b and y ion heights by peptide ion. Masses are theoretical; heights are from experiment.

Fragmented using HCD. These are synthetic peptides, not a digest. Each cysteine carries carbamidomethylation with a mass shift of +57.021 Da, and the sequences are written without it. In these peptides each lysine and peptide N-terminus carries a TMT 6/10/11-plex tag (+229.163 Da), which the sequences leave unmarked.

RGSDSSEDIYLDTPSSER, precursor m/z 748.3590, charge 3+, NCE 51
[175.119, 59] y1,
[193.639, 4] b1²⁺,
[222.150, 7] b2²⁺,
[265.666, 4] b3²⁺,
[288.143, 2] y5²⁺,
[304.162, 8] y2,
[323.180, 100] b4²⁺,
[366.696, 12] b5²⁺,
[386.271, 15] b1,
[391.194, 8] y3,
[410.212, 11] b6²⁺,
[474.733, 22] b7²⁺,
[478.226, 15] y4,
[530.325, 5] b3,
[532.246, 88] b8²⁺,
[575.278, 34] y5,
[645.352, 39] b4,
[676.326, 30] y6,
[732.384, 3] b5,
[784.375, 9] b12²⁺,
[791.353, 9] y7,
[819.416, 4] b6,
[904.437, 7] y8,
[948.458, 10] b7,
[1063.485, 34] b8,
[1067.500, 3] y9

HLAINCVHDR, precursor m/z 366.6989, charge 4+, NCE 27
[175.119, 19] y1,
[184.118, 17] b1²⁺,
[214.106, 8] y3²⁺,
[240.660, 12] b2²⁺,
[263.640, 2] y4²⁺,
[276.179, 13] b3²⁺,
[290.146, 14] y2,
[332.721, 7] b4²⁺,
[343.656, 6] y5²⁺,
[367.229, 100] b1,
[389.742, 18] b5²⁺,
[400.677, 29] y6²⁺,
[427.205, 45] y3,
[457.219, 20] y7²⁺,
[469.758, 5] b6²⁺,
[480.313, 13] b2,
[492.738, 17] y8²⁺,
[526.273, 13] y4,
[549.280, 1] y9²⁺,
[551.350, 17] b3,
[664.434, 5] b4,
[686.304, 12] y5,
[778.477, 3] b5,
[800.347, 20] y6

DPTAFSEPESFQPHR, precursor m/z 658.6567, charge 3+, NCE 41
[175.119, 62] y1,
[312.178, 3] y2,
[345.197, 68] b1,
[409.231, 56] y3,
[442.250, 4] b2,
[537.289, 5] y4,
[543.298, 44] b3,
[614.335, 100] b4,
[684.358, 17] y5,
[761.403, 42] b5,
[771.390, 62] y6,
[848.435, 21] b6,
[900.432, 24] y7,
[977.478, 15] b7,
[997.485, 56] y8,
[1213.560, 5] y10

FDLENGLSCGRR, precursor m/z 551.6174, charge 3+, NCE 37
[175.119, 51] y1,
[194.624, 4] y3²⁺,
[274.640, 6] y4²⁺,
[318.156, 12] y5²⁺,
[374.698, 6] y6²⁺,
[377.239, 12] b1,
[388.242, 5] y3,
[403.208, 100] y7²⁺,
[460.230, 29] y8²⁺,
[492.266, 94] b2,
[548.272, 5] y4,
[581.293, 40] y10²⁺,
[605.350, 61] b3,
[635.304, 14] y5,
[638.807, 7] y11²⁺,
[734.392, 57] b4,
[739.867, 19] b11²⁺,
[805.410, 5] y7,
[848.435, 11] b5,
[905.457, 30] b6

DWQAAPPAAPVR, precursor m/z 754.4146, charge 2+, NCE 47
[175.119, 46] y1,
[274.187, 2] y2,
[345.197, 100] b1,
[354.214, 46] y7²⁺,
[371.240, 17] y3,
[425.251, 10] y9²⁺,
[442.277, 9] y4,
[513.314, 4] y5,
[531.276, 31] b2,
[610.367, 10] y6,
[659.335, 62] b3,
[707.420, 25] y7,
[730.372, 41] b4,
[778.457, 7] y8,
[801.409, 23] b5,
[849.494, 9] y9,
[977.553, 3] y10,
[1163.632, 7] y11

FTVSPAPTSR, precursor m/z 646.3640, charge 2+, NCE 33
[175.119, 75] y1,
[262.151, 12] y2,
[363.199, 2] y3,
[377.239, 100] b1,
[460.251, 22] y4,
[478.286, 56] b2,
[531.289, 3] y5,
[577.355, 61] b3,
[628.341, 76] y6,
[664.387, 95] b4,
[715.373, 66] y7,
[761.440, 2] b5,
[814.442, 33] y8,
[832.477, 91] b6,
[915.489, 66] y9,
[1030.577, 7] b8,
[1117.609, 14] b9

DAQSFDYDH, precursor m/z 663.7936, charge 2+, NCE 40
[156.077, 100] y1,
[271.104, 26] y2,
[345.197, 28] b1,
[416.234, 19] b2,
[434.167, 3] y3,
[544.293, 31] b3,
[549.194, 2] y4,
[631.325, 21] b4,
[778.393, 4] b5,
[893.420, 31] b6,
[1171.510, 4] b8

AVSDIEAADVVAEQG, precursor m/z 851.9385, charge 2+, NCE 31
[204.098, 31] y2,
[301.207, 6] b1,
[333.140, 5] y3,
[400.276, 9] b2,
[404.178, 5] y4,
[503.246, 6] y5,
[602.335, 31] b4,
[715.419, 47] b5,
[844.461, 68] b6,
[915.498, 29] b7,
[986.536, 21] b8,
[1101.542, 100] y11,
[1200.631, 42] b10,
[1299.699, 24] b11,
[1370.736, 11] b12,
[1499.779, 6] b13

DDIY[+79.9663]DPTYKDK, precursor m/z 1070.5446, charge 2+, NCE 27
[345.197, 16] b1,
[376.276, 45] y1,
[460.224, 26] b2,
[491.303, 8] y2,
[573.308, 8] b3,
[605.366, 10] y6²⁺,
[816.338, 5] b4,
[840.936, 8] y9²⁺,
[848.561, 5] y3,
[882.910, 15] b10²⁺,
[898.450, 21] y10²⁺,
[931.365, 100] b5,
[1011.624, 5] y4,
[1209.724, 80] y6,
[1324.751, 6] y7,
[1680.865, 8] y9,
[1764.813, 12] b10,
[1795.892, 5] y10

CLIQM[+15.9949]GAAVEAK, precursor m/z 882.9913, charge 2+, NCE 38
[376.276, 48] y1,
[390.201, 100] b1,
[447.313, 61] y2,
[503.285, 91] b2,
[576.355, 40] y3,
[616.369, 65] b3,
[675.424, 22] y4,
[744.428, 45] b4,
[746.461, 24] y5,
[817.498, 10] y6,
[874.520, 31] y7,
[891.463, 2] b5,
[1019.522, 4] b7,
[1021.555, 2] y8,
[1090.559, 3] b8,
[1149.614, 1] y9,
[1189.627, 1] b9

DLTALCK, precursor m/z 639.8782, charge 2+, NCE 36
[345.197, 100] b1,
[376.276, 38] y1,
[458.281, 45] b2,
[536.306, 63] y2,
[559.329, 48] b3,
[630.366, 70] b4,
[649.390, 45] y3,
[720.428, 44] y4,
[743.450, 44] b5,
[821.475, 45] y5,
[903.481, 15] b6,
[934.559, 36] y6

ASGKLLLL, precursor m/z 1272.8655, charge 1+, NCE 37
[301.207, 11] b1,
[388.239, 10] b2,
[445.261, 7] b3,
[802.519, 100] b4,
[828.612, 4] y5,
[885.633, 6] y6,
[915.603, 78] b5,
[972.665, 11] y7,
[1028.687, 57] b6,
[1141.771, 23] b7

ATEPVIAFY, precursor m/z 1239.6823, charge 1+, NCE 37
[301.207, 39] b1,
[329.150, 4] y2,
[402.255, 48] b2,
[531.298, 100] b3,
[628.350, 61] b4,
[727.419, 69] b5,
[840.503, 27] b6,
[911.540, 11] b7,
[1058.608, 1] b8

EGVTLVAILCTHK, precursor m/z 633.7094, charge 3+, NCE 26
[257.171, 22] y2²⁺,
[307.695, 22] y3²⁺,
[376.276, 56] y1,
[387.710, 44] y4²⁺,
[444.252, 44] y5²⁺,
[500.794, 22] y6²⁺,
[513.335, 78] y2,
[536.313, 11] y7²⁺,
[614.382, 100] y3,
[729.434, 33] b5,
[762.426, 22] b12²⁺,
[774.413, 89] y4,
[828.503, 22] b6,
[887.497, 44] y5,
[899.540, 89] b7,
[1012.624, 44] b8,
[1125.708, 22] b9